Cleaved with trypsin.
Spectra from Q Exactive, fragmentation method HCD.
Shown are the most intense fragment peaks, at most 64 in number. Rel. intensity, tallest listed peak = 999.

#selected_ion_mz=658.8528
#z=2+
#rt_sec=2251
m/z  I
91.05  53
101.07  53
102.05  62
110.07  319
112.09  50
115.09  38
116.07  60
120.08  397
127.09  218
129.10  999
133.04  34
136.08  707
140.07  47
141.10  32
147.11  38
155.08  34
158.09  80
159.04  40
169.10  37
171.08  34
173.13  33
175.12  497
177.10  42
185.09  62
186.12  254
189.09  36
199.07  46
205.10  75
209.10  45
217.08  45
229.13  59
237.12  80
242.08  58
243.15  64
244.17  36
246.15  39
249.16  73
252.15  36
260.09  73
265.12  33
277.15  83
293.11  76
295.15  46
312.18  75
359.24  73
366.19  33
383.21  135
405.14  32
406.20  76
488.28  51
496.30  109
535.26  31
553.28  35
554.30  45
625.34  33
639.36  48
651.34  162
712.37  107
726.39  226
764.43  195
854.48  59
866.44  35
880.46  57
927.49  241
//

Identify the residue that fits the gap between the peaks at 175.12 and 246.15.
The spacing comes out at 71.03. That corresponds to alanine (A), residue mass 71.04.

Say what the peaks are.
102.05: imm. E, 112.09: imm. R-NH3, 120.08: imm. F, 136.08: imm. Y, 158.09: y1-NH3, 175.12: y1, 177.10: a2, 205.10: b2, 229.13: y2-NH3, 243.15: internal GGK, 246.15: y2, 359.24: y3, 488.28: y4, 535.26: b5-H2O, 553.28: b5, 651.34: y5, 764.43: y6, 927.49: y7

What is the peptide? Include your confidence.
FGGKYLYEIAR - near certain, 99%